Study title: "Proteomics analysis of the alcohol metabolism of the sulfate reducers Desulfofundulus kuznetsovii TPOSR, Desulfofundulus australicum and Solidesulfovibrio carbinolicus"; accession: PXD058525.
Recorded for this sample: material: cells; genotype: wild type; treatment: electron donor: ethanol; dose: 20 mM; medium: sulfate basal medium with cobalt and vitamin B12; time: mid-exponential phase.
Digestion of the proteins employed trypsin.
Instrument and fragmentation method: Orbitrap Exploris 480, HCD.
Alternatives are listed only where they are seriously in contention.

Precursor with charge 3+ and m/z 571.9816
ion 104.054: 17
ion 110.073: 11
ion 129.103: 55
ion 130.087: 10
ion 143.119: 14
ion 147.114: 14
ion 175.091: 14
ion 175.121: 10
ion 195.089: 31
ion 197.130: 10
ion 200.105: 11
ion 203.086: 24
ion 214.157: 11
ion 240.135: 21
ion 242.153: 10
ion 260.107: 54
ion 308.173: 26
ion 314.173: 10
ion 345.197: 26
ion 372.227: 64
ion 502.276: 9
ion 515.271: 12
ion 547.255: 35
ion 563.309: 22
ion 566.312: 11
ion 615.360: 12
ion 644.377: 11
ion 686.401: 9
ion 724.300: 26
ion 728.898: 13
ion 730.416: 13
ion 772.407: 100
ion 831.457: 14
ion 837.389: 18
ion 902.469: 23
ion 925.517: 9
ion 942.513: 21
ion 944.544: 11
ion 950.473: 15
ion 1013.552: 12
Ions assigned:
110.073 imm. H
129.103 y1-H2O
130.087 y1-NH3
147.114 y1
240.135 b2-H2O
566.312 precursor-NH3+++
728.898 y13++
925.517 y8
Assignment: EKFEAIAADVKDLHK (confidence 60%); none of these (confidence 40%)